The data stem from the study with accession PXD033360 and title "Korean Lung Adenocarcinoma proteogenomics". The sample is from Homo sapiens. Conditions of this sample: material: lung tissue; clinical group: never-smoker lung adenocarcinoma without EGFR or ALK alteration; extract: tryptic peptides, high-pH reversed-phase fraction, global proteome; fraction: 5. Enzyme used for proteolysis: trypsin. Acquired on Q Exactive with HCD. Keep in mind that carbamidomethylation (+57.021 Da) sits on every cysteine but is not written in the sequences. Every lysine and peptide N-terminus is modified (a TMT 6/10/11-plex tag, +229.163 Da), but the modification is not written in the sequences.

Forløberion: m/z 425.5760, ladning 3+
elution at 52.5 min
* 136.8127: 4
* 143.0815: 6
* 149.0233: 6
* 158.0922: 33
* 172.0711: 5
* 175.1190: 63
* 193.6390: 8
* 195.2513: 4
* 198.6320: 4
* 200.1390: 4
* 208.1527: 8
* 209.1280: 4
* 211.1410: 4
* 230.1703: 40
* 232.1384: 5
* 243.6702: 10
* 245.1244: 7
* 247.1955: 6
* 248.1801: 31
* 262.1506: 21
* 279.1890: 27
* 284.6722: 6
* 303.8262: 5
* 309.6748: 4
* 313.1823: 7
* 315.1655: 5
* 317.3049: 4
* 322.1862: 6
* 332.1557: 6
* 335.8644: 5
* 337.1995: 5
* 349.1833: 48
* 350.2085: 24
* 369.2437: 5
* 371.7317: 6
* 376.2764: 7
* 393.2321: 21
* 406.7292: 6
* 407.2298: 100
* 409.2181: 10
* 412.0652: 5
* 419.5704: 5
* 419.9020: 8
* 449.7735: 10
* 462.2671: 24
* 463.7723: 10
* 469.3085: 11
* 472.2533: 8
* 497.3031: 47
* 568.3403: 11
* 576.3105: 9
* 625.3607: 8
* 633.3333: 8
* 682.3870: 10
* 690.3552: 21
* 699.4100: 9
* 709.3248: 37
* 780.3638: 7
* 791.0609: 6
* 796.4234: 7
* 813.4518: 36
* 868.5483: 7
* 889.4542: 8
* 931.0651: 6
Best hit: RGAAGGNLSSR (99%)
Chemical formula: C48[13C]4H92N19[15N]O17 | Mass error: +0.6 ppm | Intensity explained: 67% | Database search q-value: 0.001 | Organism: Homo sapiens | Measured neutral mass: 1273.706 Da | Residues the ladder does not order: G2-A4
Annotation: AA internal at 143.08, y1-NH3 at 158.09, GN internal at 172.07, y1 at 175.12, b1++ at 193.64, cleaved tag at 230.17, y2-NH3 at 245.12, y2 at 262.15, b4-NH3++ at 284.67, b5-NH3++ at 313.18, NLS internal at 315.17, y3-NH3 at 332.16, y3 at 349.18, b6++ at 350.21, b7++ at 407.23, p-H2O+++ at 419.57, p-NH3+++ at 419.90, y4 at 462.27, b8++ at 463.77, b3-NH3 at 497.30, b4-NH3 at 568.34, y5 at 576.31, b5-NH3 at 625.36, y6 at 633.33, b6-NH3 at 682.39, y7 at 690.36, b6 at 699.41, b7-NH3 at 796.42, b7 at 813.45, y10 at 889.45